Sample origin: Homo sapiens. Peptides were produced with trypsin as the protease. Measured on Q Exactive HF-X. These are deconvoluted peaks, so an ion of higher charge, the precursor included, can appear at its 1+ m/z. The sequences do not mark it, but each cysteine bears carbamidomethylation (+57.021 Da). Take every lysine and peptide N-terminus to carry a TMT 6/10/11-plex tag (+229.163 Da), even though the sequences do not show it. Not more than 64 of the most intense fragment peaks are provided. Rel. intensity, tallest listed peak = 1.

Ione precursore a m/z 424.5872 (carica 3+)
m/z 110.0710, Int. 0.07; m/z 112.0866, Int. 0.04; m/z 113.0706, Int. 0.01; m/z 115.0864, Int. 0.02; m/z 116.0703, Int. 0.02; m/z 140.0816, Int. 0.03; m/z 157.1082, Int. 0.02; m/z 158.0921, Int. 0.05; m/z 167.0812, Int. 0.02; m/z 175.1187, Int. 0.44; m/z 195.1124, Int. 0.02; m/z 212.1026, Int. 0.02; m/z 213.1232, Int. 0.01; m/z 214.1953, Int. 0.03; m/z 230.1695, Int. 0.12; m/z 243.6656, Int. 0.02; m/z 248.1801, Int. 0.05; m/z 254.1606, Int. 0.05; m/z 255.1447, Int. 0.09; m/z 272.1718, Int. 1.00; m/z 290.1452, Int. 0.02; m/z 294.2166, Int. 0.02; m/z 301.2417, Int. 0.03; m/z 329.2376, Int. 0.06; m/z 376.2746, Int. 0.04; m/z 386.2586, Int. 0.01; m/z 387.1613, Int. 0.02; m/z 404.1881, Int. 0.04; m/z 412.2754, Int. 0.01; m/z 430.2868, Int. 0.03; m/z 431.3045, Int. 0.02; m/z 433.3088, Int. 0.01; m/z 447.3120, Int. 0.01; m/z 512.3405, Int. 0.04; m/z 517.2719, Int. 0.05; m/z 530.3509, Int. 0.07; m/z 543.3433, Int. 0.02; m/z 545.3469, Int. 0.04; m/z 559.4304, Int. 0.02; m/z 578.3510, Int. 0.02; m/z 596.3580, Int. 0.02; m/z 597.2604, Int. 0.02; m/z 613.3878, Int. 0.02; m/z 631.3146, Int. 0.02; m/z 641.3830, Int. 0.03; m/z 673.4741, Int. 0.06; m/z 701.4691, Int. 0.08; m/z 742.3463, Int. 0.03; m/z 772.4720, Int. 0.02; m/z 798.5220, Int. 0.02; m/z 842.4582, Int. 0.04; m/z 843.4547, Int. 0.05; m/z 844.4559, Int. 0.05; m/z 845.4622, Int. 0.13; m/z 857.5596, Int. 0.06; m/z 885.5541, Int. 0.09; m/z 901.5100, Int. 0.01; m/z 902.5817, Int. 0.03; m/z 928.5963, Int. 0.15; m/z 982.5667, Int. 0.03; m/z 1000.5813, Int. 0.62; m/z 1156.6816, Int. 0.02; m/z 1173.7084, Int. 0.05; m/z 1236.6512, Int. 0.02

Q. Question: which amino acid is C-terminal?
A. Arginine, R.

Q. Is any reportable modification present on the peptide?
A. Modifications to report: none.

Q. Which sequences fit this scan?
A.
- KNPSDPR (95%)

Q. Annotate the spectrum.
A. 112.0866 is immonium R-NH3, 157.1082 is y1-H2O, 158.0921 is y1-NH3, 175.1187 is y1, 212.1026 is int(NP), 230.1695 is intact tag, 254.1606 is y2-H2O, 255.1447 is y2-NH3, 272.1718 is y2, 294.2166 is b1²⁺, 559.4304 is a1, 673.4741 is a2, 701.4691 is b2, 798.5220 is b3, 857.5596 is a4, 885.5541 is b4, 982.5667 is b5-H2O, 1000.5813 is b5

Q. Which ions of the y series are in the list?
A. y1 and y2.

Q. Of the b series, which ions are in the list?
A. b1, b2, b3, b4 and b5.

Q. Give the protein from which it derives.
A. Delta(14)-sterol reductase TM7SF2 (TM7SF2, O76062), residues 316 to 322.